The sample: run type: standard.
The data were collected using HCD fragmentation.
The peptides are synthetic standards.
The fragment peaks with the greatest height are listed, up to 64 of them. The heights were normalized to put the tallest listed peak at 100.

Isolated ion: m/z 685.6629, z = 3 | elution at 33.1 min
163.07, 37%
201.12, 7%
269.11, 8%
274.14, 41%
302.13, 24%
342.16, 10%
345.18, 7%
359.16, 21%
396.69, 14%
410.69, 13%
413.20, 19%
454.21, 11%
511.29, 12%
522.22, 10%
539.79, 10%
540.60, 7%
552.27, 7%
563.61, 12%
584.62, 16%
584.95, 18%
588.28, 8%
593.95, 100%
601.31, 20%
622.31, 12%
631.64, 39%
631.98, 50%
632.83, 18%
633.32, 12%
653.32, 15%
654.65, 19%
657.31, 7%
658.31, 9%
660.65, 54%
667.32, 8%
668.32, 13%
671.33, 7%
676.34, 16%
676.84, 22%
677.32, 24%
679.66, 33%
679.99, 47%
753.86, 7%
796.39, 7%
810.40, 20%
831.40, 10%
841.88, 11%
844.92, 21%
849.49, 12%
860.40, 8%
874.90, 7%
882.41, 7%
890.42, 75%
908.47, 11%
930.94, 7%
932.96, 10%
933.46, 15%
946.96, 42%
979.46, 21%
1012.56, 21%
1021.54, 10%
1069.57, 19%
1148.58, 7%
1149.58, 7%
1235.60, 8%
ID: PPLSAC[+57.0215]GHSSNIRELC[+57.0215]ISG [probable]
Modified residues: carbamidomethylation on C6 and carbamidomethylation on C16
Formula: C84H139N27O29S2
Bonds covered: 8 of 18
Marked peaks: 163.07 is y2 | 1148.58 is y10 | 1235.60 is y11 | 930.94 is y17++ | 979.46 is y18++ | 410.69 is b8++ | 454.21 is b9++ | 753.86 is b14++ | 810.40 is b15++ | 890.42 is b16++ | 946.96 is b17++ | 679.66 is precursor-H2O+++ | 679.99 is precursor-NH3+++ | 1149.58 is y10 M+1